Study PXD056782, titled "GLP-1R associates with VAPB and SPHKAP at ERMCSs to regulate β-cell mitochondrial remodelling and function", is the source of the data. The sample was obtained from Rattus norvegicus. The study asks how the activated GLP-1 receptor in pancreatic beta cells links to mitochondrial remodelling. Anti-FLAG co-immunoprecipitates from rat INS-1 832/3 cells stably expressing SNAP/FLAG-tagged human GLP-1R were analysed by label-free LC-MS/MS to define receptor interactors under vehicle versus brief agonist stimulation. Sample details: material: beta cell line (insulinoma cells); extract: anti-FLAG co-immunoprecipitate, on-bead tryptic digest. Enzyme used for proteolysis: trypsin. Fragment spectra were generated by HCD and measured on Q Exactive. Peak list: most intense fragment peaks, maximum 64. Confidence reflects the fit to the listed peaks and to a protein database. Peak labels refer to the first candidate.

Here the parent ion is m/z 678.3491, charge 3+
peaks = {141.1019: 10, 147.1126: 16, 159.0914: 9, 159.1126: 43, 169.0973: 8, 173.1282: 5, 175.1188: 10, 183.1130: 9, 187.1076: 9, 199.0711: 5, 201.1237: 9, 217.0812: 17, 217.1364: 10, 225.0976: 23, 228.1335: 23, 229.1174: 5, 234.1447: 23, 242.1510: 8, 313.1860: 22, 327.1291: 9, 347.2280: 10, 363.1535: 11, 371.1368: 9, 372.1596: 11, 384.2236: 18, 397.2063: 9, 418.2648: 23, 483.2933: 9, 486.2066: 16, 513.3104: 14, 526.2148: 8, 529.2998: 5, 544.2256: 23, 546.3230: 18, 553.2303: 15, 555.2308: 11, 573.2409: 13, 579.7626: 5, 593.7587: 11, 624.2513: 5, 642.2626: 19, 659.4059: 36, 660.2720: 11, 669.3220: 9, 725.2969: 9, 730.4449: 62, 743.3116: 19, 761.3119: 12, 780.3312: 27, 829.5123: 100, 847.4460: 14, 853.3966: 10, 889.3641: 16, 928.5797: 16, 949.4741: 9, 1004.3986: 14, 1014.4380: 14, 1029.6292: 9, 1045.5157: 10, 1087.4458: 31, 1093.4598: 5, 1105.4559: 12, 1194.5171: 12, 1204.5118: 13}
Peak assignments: 147.1126 (y1 +K) | 234.1447 (y2 +S) | 347.2280 (y3 +L) | 418.2648 (y4 +A) | 546.3230 (y5 +Q) | 659.4059 (y6 +L) | 730.4449 (y7 +A) | 829.5123 (y8 +V) | 928.5797 (y9 +V) | 1029.6292 (y10 +T) | 225.0976 (b2 +SH) | 486.2066 (b5 +GGF) | 573.2409 (b6 +S) | 660.2720 (b7 +S) | 761.3119 (b8 +T) | 1004.3986 (b10 +QD) | 1105.4559 (b11 +T) | 553.2303 (b11 2+) | 1204.5118 (b12 +V) | 201.1237 (y4-NH3 2+) | 529.2998 (y5-NH3) | 555.2308 (b6-H2O) | 642.2626 (b7-H2O) | 743.3116 (b8-H2O) | 372.1596 (b8-H2O 2+) | 1087.4458 (b11-H2O) | 544.2256 (b11-H2O 2+) | 593.7587 (b12-H2O 2+) | 199.0711 (int(DT-H2O)) | 217.0812 (int(DT)) | 242.1510 (int(LQ)) | 313.1860 (int(ALQ)) | 384.2236 (int(ALQA))
Peptide candidates:
  SHGGFSSTQDTVVALQALSK | 99%
PTMs: none
Formula: C87H141N25O31
Monoisotopic mass: 2032.0225 Da
Mass error: +1.4 ppm
Bond coverage: 15 of 19
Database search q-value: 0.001
Measured neutral mass: 2032.025 Da
Order taken from the database: S1-H2, G3-F5, Q9-D10